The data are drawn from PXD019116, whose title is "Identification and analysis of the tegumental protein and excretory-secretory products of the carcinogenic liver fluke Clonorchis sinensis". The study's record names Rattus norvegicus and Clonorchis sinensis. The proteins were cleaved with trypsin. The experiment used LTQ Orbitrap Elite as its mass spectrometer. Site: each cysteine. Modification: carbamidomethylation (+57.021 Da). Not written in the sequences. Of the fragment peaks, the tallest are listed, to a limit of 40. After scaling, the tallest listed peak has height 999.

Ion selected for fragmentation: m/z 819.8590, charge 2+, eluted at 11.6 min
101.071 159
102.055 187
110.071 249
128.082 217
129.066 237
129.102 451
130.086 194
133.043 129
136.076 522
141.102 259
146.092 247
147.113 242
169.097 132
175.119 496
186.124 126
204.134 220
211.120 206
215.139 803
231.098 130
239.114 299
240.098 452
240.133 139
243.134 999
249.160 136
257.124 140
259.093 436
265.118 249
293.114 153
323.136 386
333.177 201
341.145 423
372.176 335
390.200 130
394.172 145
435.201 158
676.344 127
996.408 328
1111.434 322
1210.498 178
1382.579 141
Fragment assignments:
175.119	y1
435.201	y3
676.344	y6
996.408	y8
1111.434	y9
1210.498	y10
1382.579	y12
257.124	b2
239.114	b2-H2O
240.098	b2-NH3
341.145	b3-NH3
101.071	a1
102.055	imm E
133.043	imm C(cam)
Candidate: QQTAVDCCAAVMER (high)
Formula: C63H107N21O24S3; Theoretical neutral mass: 1637.6960 Da; Matched intensity: 32%; Bonds covered: 7 of 13; Species: Clonorchis sinensis; Neutral mass: 1637.703 Da; Residues the ladder does not order: T3-A4, A9-V11, M12-E13